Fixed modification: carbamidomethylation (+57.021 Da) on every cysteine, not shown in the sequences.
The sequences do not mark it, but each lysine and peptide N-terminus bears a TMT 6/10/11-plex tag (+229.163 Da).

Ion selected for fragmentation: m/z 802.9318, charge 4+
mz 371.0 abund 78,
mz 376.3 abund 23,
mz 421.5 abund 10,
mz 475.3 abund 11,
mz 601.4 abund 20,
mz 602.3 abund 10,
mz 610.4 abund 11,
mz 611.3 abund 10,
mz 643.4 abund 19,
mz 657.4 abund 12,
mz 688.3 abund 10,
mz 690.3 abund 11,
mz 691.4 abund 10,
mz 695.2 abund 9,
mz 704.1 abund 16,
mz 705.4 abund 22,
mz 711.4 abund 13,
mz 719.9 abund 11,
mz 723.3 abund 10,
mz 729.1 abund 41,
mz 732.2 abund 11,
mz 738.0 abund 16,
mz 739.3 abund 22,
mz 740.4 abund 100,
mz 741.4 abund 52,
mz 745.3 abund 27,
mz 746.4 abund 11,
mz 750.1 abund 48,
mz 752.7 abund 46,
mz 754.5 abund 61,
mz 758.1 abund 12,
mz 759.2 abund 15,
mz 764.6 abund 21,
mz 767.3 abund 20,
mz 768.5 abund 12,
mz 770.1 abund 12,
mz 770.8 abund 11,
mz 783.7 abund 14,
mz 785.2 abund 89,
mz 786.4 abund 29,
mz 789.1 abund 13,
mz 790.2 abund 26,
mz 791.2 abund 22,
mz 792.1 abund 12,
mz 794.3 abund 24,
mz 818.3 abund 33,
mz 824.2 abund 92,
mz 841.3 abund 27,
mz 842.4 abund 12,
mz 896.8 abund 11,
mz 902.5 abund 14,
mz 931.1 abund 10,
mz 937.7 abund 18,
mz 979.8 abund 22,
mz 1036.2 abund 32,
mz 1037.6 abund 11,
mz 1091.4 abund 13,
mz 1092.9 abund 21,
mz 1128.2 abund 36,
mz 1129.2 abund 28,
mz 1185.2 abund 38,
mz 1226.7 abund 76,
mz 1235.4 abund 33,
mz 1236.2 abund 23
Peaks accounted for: 376.3 is y1+; 475.3 is y2+; 643.4 is y4+; 740.4 is y5+; 841.3 is y6+; 1036.2 is b19++; 1128.2 is b21++; 1235.4 is b23++; 610.4 is b11-H3PO4++; 723.3 is b13-H3PO4++ or y5-NH3+; 979.8 is b18++ or b7+; 741.4 is y5+ 13C; 842.4 is y6+ 13C
Top candidate: HIELGVTGGGS(ph)PENGDGALLAITPPAVK (confidence 65%); or HIELGVT(ph)GGGSPENGDGALLAITPPAVK (confidence 25%)
Protein match: Helicase SRCAP (SRCAP, Q6ZRS2); Residues: 2830-2857; Protein's organism: Homo sapiens; Measured neutral mass: 3207.698 Da

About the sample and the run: Organism: Homo sapiens. Nuclear/cytosolic fractionation; LysC/trypsin digestion, TMT labelling and pooling, Fe-NTA phosphopeptide enrichment, high-pH reversed-phase fractionation (6 fractions); nanoLC on Accucore150 C18, Orbitrap Fusion Lumos, SPS-MS3 TMT. Sample conditions: strain: HEK293T; material: cells; extract: phosphopeptide enrichment (Fe-NTA); fraction: 2. Protein digestion was performed with trypsin. Instrument: Orbitrap Fusion Lumos (fragmentation by CID). The fragment scans are low resolution (about ±0.5 m/z).